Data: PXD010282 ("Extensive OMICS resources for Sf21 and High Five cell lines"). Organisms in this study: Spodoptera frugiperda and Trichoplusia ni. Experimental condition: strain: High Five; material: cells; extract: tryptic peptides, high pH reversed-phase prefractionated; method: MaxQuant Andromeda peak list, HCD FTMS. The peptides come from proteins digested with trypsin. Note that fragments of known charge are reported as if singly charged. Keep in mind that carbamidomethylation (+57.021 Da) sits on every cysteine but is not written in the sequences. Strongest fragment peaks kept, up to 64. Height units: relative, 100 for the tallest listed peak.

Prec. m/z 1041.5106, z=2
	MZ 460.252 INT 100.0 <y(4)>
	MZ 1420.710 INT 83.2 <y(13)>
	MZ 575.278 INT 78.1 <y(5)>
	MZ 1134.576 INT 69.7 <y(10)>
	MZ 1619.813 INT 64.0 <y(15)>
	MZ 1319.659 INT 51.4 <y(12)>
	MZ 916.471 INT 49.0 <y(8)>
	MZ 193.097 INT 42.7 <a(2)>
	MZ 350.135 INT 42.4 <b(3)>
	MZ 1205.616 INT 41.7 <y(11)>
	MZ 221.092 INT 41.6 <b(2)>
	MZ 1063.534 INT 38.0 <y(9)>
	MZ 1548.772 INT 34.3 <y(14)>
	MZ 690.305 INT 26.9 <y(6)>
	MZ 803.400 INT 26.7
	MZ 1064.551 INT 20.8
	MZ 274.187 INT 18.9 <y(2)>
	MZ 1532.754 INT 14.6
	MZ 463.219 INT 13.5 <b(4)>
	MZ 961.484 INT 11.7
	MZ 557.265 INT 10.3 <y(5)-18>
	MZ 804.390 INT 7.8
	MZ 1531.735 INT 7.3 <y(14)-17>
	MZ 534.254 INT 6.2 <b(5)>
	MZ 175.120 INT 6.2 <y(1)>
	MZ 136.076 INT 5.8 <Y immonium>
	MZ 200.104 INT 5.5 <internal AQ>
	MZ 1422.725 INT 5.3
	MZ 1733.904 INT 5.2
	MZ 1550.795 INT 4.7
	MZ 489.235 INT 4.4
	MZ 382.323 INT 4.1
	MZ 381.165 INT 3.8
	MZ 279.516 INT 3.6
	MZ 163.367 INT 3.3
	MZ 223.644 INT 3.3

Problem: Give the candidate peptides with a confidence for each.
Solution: {"GYELAQTNAAFLLDN[Deamidated]GEVR": "99%"}

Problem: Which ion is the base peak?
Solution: For m/z 460.252, the assignment is y(4): the last 4 residues (GEVR), charge 1+.